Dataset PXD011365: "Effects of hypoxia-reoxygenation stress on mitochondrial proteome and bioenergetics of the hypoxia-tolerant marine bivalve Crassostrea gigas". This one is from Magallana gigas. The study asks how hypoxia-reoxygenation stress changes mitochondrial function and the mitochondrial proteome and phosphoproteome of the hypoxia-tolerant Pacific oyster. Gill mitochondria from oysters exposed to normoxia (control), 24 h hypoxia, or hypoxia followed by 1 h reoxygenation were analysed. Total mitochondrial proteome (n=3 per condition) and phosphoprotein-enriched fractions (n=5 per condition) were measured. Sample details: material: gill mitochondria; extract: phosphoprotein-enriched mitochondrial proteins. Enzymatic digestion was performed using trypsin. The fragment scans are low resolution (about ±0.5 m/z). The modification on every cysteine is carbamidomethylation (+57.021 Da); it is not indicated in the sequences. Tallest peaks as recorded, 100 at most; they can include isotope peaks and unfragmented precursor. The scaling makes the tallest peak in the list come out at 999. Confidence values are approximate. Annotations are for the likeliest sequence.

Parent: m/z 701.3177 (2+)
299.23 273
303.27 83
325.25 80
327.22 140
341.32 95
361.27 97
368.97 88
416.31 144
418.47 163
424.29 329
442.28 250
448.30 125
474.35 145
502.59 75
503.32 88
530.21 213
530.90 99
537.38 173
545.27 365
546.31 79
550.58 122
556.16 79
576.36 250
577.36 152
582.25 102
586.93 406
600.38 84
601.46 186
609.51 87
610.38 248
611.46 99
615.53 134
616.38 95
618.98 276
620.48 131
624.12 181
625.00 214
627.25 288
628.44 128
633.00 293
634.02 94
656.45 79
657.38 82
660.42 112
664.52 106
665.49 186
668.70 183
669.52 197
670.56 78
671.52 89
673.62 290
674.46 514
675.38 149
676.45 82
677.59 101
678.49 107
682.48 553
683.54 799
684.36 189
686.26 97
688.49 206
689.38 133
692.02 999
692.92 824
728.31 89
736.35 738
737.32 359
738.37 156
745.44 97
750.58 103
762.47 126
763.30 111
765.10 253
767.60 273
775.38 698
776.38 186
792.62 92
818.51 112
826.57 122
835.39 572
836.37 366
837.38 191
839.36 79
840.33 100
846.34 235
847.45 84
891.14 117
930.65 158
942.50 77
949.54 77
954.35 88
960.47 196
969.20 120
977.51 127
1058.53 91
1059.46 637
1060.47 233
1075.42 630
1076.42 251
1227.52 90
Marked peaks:
| m/z | ion |
|---|---|
| 303.27 | y2 |
| 416.31 | y3 |
| 545.27 | y4 |
| 674.46 | y5 |
| 775.38 | y6 |
| 846.34 | y7 |
| 960.47 | y8 |
| 1075.42 | y9 |
| 327.22 | b2 |
| 442.28 | b3 |
| 556.16 | b4 |
| 627.25 | b5 |
| 728.31 | b6 |
| 1227.52 | b10 |
| 656.45 | y5-H2O |
| 942.50 | y8-H2O |
| 839.36 | b7-H2O |
| 840.33 | b7-NH3 |
| 299.23 | a2 |
| 692.02 | precursor-H2O(2+) |
| 546.31 | y4 isotope |
| 628.44 | b5 isotope |
| 675.38 | y5 isotope |
| 776.38 | y6 isotope |
| 847.45 | y7 isotope |
| 1076.42 | y9 isotope |
Sequences that fit:
1. YYDNATEELQR (confidence 99%)
Modifications: none; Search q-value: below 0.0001